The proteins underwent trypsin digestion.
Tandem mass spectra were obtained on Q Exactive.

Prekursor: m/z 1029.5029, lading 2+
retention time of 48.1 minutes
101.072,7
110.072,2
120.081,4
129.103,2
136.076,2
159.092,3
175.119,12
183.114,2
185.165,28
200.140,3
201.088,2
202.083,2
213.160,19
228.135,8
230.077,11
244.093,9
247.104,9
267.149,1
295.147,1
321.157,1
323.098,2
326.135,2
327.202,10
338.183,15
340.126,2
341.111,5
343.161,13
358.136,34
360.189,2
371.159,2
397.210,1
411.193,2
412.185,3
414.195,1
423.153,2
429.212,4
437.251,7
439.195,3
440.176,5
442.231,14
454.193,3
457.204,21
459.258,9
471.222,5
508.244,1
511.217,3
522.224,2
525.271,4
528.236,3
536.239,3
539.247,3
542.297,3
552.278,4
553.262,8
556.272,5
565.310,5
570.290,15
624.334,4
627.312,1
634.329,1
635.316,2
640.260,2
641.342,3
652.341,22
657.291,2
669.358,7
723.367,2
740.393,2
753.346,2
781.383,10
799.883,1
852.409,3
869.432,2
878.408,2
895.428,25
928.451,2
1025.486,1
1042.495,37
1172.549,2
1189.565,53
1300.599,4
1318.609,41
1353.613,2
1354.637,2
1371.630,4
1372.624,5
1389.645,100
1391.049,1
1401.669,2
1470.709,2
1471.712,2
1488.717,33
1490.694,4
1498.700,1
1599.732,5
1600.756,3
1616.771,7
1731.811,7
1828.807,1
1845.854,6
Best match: VINDQVAEFFNESQVYR - firm, 99%
Modified residues: none
Chemical formula: C92H136N24O30
Precursor mass error: +2.8 ppm
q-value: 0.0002
Residues whose order the peaks leave open: V1-I2
Explained peaks: 1389.645 -> y11; 1189.565 -> y9; 1318.609 -> y10; 1042.495 -> y8; 358.136 -> NDQ internal; 1488.717 -> y12; 185.165 -> a2; 895.428 -> y7; 652.341 -> y5; 457.204 -> NDQV internal; 213.160 -> b2; 570.290 -> b5; 338.183 -> y2; 442.231 -> b4; 343.161 -> IND internal; 175.119 -> y1; 230.077 -> ND internal; 327.202 -> b3; 781.383 -> y6; 244.093 -> DQ internal; 553.262 -> b5-NH3; 228.135 -> IN internal; 1616.771 -> y13; 669.358 -> b6; 437.251 -> y3; 101.072 -> immonium Q; 1731.811 -> y14; 1845.854 -> y15; 471.222 -> INDQ internal; 1372.624 -> y11-NH3; 1599.732 -> y13-NH3; 565.310 -> y4; 1371.630 -> y11-H2O; 120.081 -> immonium F; 1300.599 -> y10-H2O; 552.278 -> b5-H2O; 200.140 -> IN-CO internal; 852.409 -> b8-NH3; 542.297 -> a5; 878.408 -> y7-NH3; 635.316 -> y5-NH3; 869.432 -> b8; 136.076 -> immonium Y; 1172.549 -> y9-NH3; 740.393 -> b7; 202.083 -> ND-CO internal; 723.367 -> b7-NH3; 1471.712 -> y12-H2O 13C; 201.088 -> AE internal; 1470.709 -> y12-H2O; 321.157 -> y2-NH3; 634.329 -> y5-H2O; 267.149 -> FF-CO internal; 295.147 -> FF internal; 799.883 -> y13-H2O++; 1828.807 -> y15-NH3